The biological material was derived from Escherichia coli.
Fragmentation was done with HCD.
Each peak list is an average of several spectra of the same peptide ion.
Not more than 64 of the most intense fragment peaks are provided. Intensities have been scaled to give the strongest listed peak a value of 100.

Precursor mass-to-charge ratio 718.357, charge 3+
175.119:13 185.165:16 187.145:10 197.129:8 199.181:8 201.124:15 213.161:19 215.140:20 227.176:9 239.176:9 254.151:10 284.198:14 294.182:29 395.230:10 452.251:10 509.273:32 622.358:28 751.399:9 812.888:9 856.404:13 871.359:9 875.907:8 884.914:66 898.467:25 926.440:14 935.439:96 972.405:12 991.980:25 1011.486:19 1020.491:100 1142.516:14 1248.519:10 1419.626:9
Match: IGLTGSYRYEDFELGGTFK
Confidence: 0.99
Theoretical neutral mass: 2152.0477 Da; Explained intensity: 75%; Protein match: Protease 7 (ompT, P09169); Protein positions: 201-219; Protein's organism: Escherichia coli
Matched peaks: {"294.182": "y2", "395.230": "y3", "452.251": "y4", "509.273": "y5", "622.358": "y6", "751.399": "y7", "898.467": "y8", "812.888": "y13 2+", "856.404": "y14 2+", "884.914": "y15 2+", "935.439": "y16 2+", "991.980": "y17 2+", "1020.491": "y18 2+", "284.198": "b3", "875.907": "y15-H2O 2+", "926.440": "y16-H2O 2+", "187.145": "internal-LT-CO", "197.129": "internal-LT-H2O", "215.140": "internal-LT"}